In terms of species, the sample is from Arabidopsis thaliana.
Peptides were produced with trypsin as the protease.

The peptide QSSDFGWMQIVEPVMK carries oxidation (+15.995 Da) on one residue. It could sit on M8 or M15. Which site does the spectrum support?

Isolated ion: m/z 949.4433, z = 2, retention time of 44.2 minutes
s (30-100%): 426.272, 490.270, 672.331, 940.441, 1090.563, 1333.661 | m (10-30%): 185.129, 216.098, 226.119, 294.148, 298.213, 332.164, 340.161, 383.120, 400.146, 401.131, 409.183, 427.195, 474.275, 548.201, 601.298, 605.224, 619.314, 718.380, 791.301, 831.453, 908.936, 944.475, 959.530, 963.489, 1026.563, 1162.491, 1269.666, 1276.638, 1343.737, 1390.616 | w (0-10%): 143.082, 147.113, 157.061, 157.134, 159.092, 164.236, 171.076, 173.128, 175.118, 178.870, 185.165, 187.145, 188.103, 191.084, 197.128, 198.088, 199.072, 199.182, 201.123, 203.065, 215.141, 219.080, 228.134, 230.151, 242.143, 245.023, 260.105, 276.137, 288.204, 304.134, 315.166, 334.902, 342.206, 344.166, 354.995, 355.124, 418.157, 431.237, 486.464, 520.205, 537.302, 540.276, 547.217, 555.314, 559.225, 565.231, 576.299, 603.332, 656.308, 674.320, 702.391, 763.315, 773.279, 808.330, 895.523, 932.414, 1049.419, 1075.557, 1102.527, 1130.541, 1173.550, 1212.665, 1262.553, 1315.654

ion(s): y2 at 294.148, y4 at 490.270 and y5 at 619.314 | fits: M15 | does not fit: M8. M15 carries the modification: QSSDFGWMQIVEPVM(+15.99)K.

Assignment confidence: confident
Marked peaks:
147.113 → y1
159.092 → imm(W)
188.103 → a2
197.128 → int. PV
198.088 → b2-H2O
199.072 → b2-NH3
203.065 → int. SD
216.098 → b2
230.151 → y2-CH4SO
260.105 → int. MQ
276.137 → y2-H2O
294.148 → y2
344.166 → int. PVM(+15.99)
400.146 → b4-H2O
401.131 → b4-NH3
418.157 → b4
426.272 → y4-CH4SO
490.270 → y4
547.217 → b5-H2O
548.201 → b5-NH3
555.314 → y5-CH4SO
565.231 → b5
601.298 → y5-H2O
605.224 → b6-NH3
619.314 → y5
718.380 → y6
791.301 → b7-NH3
808.330 → b7
831.453 → y7
895.523 → y8-CH4SO
940.441 → p-H2O 2+
959.530 → y8
1026.563 → y9-CH4SO
1049.419 → b9-H2O
1090.563 → y9
1162.491 → b10-H2O
1262.553 → b11-NH3
1269.666 → y11-CH4SO
1276.638 → y10
1315.654 → y11-H2O
1333.661 → y11
1390.616 → b12-H2O